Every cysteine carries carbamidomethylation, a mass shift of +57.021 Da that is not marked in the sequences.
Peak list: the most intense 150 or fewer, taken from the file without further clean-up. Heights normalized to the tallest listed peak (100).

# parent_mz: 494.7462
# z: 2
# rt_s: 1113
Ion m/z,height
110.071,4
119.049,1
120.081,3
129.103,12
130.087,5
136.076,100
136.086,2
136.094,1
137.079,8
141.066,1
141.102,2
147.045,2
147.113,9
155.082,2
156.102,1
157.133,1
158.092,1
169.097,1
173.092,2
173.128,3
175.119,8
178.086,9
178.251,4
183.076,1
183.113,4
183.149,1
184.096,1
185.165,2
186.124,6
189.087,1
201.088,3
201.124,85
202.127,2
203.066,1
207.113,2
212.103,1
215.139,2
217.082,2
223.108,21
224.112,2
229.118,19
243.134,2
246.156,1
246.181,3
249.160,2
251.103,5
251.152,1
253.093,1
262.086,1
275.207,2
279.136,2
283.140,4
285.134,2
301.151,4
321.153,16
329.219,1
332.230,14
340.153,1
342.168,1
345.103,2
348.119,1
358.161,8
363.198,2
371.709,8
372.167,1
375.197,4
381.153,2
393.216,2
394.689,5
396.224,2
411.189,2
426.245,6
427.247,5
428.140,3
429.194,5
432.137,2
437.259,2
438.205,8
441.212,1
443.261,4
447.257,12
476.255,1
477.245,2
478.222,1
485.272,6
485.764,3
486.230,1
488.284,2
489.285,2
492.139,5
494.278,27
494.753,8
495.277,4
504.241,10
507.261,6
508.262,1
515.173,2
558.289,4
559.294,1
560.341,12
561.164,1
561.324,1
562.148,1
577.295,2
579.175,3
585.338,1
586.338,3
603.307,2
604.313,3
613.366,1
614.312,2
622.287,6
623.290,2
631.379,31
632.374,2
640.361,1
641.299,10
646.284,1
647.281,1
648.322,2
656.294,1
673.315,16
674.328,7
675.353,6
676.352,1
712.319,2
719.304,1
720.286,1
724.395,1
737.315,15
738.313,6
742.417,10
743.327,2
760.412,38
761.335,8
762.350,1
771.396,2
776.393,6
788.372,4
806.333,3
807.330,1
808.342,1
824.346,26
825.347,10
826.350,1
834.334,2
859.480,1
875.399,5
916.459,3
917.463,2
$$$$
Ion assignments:
- 110.07: imm H
- 120.08: imm F
- 158.09: y1-NH3
- 173.13: a2
- 175.12: y1
- 183.11: b2-H2O
- 201.12: b2
- 202.13: b2 13C
- 243.13: b4²⁺
- 321.15: y5²⁺
- 372.17: SFH internal
- 375.20: y3
- 394.69: y6²⁺
- 429.19: y7-H2O²⁺
- 438.21: y7²⁺
- 486.23: precursor-NH3²⁺
- 504.24: y4
- 641.30: y5
- 788.37: y6
- 875.40: y7
Hits:
- LSFHEAER: 0.99
Mods: none
Precursor error: +0.5 ppm
Bonds covered: 6 of 7
Stretches of unproven order: A6-E7
Another precursor seems to contribute: YSDDNM(ox)VK, charge 2, m/z 494.21; its peaks: y1 147.11, y2 246.18, b2 251.10, y3 393.22, y4 507.26, y5 622.29, y6 737.32, y7 824.35

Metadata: Sampled organism(s): Moorella thermoacetica ATCC 39073. Experimental condition: strain: ATCC 39073. The sample was digested using trypsin. The peptide ions were fragmented by HCD; the mass spectrometer was Orbitrap Fusion Lumos.